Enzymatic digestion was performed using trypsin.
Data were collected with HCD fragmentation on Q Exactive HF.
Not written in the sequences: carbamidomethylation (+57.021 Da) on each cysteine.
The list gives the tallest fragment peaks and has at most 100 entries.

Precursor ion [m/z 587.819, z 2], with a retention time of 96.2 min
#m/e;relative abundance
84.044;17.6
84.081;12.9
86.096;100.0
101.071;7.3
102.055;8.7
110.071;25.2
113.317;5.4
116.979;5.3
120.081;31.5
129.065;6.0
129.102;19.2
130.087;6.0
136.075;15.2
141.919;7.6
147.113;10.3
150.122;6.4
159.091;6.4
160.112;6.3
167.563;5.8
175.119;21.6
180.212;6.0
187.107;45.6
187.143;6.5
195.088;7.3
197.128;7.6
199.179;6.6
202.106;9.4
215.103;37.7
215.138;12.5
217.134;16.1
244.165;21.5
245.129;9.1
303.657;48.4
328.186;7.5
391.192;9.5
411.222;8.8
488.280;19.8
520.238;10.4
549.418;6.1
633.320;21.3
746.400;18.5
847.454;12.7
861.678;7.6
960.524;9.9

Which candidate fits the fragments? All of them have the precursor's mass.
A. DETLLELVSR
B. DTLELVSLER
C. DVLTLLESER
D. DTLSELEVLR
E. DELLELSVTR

DVLTLLESER, choice C.

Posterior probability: 99%
Peak annotations: {"y1": 175.119, "y3": 391.192, "y4": 520.238, "y5": 633.320, "y6": 746.400, "y7": 847.454, "y8": 960.524, "b2": 215.103, "b3": 328.186, "b4-H2O": 411.222, "a2": 187.107, "internal-LT-CO": 187.143, "internal-LT-H2O": 197.128, "internal-LT": 215.138, "Imm-E-H2O": 84.044, "Imm-L/I": 86.096, "Imm-E": 102.055}